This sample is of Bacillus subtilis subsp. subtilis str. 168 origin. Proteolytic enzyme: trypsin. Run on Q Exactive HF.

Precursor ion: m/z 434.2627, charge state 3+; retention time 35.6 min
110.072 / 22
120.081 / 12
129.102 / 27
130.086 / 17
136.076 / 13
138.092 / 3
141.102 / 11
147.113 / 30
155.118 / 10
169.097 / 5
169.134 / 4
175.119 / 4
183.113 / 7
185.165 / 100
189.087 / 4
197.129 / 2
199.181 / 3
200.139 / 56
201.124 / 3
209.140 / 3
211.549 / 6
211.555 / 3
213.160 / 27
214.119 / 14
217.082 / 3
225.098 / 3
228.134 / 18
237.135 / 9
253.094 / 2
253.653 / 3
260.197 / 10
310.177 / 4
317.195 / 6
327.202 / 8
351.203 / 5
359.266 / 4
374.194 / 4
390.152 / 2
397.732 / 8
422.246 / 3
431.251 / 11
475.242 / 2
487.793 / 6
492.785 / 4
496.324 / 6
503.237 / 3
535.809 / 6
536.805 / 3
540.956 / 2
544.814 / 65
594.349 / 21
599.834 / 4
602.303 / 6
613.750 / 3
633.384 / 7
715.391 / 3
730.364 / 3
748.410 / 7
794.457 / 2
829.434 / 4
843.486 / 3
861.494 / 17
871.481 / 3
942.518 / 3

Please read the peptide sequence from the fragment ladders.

Precursor m/z 434.2627, charge 3+, neutral mass 1299.766 Da.

y ions in order from the C-terminus, measured from water plus a proton (19.018):
y1 147.113: +128.095 = K
y2 260.197: +113.084 = L/I
y3 359.266: +99.069 = V
y4 496.324: +137.058 = H
y5 633.384: +137.060 = H
y6 748.410: +115.026 = D
y7 861.494: +113.084 = L/I
Beyond the last y ion, up to the whole peptide (MH+): 439.28 = residues not identified by this step

Reading the b ions from the N-terminus, with a proton (1.007) as the start:
b2 213.160: +212.153 = a gap that could be L/I + V
b3 327.202: +114.042 = N
b(n) 942.518: +615.316 = residues not identified by this step
Last b ion to whole peptide (MH+, less water): 340.24 = residues not identified by this step

The complement of y 861.494 lies 113.08 from b 327.202: L/I

From these steps alone: [212.153]NLLDHHVLK. Any L could be I.

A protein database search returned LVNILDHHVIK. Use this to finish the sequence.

212.153: LV, 212.152 by calculation
Its calculated mass is 1299.766 Da, and the precursor gives 1299.766.

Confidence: 99%
Assignments: 110.072 H immonium, 129.102 y1-H2O+, 130.086 y1-NH3+, 147.113 y1+, 185.165 a2+, 200.139 int NI-CO, 209.140 int HV-CO, 213.160 b2+, 214.119 int VN, 225.098 int DH-CO, 228.134 int NI, 237.135 int HV, 253.094 int DH, 260.197 y2+, 310.177 b3-NH3+, 317.195 y5++, 327.202 b3+, 359.266 y3+, 374.194 int HHV, 390.152 int DHH, 422.246 y7-H2O++, 431.251 y7++, 487.793 y8++, 496.324 y4+, 503.237 int LDHH, 535.809 y9-H2O++, 544.814 y9++, 594.349 y10++, 633.384 y5+, 748.410 y6+, 843.486 y7-H2O+, 861.494 y7+, 942.518 b8+